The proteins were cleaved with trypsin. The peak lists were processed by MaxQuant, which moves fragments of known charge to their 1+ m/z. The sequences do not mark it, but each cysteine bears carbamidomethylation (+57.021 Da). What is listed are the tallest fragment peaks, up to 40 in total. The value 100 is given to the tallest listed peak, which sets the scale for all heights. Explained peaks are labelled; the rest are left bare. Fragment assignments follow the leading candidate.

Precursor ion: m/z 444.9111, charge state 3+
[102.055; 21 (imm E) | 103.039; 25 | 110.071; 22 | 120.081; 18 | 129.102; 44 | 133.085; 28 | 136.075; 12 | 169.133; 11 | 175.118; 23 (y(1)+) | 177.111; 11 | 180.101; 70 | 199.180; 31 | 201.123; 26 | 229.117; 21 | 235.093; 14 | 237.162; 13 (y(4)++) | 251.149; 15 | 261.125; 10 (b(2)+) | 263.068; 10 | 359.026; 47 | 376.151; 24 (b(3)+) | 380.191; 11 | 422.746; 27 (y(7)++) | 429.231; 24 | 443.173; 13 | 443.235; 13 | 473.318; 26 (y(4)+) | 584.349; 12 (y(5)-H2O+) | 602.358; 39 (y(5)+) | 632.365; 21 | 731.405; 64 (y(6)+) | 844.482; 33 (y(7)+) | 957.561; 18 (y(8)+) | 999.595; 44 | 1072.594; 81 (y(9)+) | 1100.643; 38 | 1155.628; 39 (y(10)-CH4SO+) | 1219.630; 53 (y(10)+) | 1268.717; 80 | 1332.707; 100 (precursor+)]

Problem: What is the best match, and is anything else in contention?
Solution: LM[Oxidation]DLLEEGLKR
ID confidence: secure, 99%
Other contenders: nothing close

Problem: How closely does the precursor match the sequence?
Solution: Theoretical m/z = 444.9112, thus error = -0.3 ppm.

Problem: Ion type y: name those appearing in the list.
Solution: y1, y4, y5, y6, y7, y8, y9 and y10.

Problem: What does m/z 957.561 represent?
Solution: The peak at m/z 957.561 belongs to y(8)+, i.e. the last 8 residues (LLEEGLKR), charge 1+.

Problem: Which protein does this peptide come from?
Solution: Arginine--tRNA ligase, cytoplasmic (Rars1, Q9D0I9, Mus musculus), residues 462 to 472.